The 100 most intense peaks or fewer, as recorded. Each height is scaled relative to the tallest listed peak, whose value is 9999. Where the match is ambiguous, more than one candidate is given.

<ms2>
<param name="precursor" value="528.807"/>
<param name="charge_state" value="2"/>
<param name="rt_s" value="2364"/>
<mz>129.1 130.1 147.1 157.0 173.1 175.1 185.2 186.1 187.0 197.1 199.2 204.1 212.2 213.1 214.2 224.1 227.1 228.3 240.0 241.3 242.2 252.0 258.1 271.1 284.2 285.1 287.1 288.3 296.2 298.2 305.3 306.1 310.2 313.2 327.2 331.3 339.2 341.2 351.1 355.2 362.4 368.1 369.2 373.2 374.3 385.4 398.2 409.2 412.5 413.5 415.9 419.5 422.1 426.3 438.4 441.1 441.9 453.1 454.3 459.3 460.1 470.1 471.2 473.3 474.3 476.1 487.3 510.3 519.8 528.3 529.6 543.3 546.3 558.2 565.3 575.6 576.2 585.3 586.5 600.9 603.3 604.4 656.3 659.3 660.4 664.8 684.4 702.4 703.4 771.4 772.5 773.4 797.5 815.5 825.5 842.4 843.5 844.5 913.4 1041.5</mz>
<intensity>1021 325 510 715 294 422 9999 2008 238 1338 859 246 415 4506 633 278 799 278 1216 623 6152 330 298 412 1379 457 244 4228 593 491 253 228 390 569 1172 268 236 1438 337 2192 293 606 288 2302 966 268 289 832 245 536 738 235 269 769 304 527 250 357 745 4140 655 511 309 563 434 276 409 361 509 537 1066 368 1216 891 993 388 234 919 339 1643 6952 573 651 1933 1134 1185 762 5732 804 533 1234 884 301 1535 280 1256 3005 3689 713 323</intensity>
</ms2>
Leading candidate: GALLVGSPGTGK
Confidence: near certain, 99%
Mods: none
Monoisotopic mass: 1055.5975 Da
Bonds covered: 9 of 11
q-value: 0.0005
Observed mass: 1055.599 Da
Residues the ladder does not order: G1-A2, P8-G9
Fragment assignments: 147.1 y1; 204.1 y2; 305.3 y3; 459.3 y5; 546.3 y6; 603.3 y7; 702.4 y8; 815.5 y9; 129.1 b2; 242.2 b3; 355.2 b4; 454.3 b5; 287.1 y3-H2O; 585.3 y7-H2O; 684.4 y8-H2O; 797.5 y9-H2O; 224.1 b3-H2O; 327.2 a4; 426.3 a5; 825.5 a10; 460.1 y5 13C; 604.4 y7 13C; 703.4 y8 13C

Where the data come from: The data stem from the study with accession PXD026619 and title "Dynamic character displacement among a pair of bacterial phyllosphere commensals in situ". The study's record names Rhizobium sp. Leaf68 and Sphingomonas sp. Leaf257. Cell pellets lysed in urea with sonication, reduced, alkylated, trypsin digested, C18 desalted; analysed by nanoUPLC on Orbitrap Fusion Tribrid, 3% ACN/0.1% FA resolubilization. Protease used: trypsin. Note that the data were acquired on Orbitrap Fusion with HCD fragmentation. MS2 resolution: low (0.5 m/z tolerance).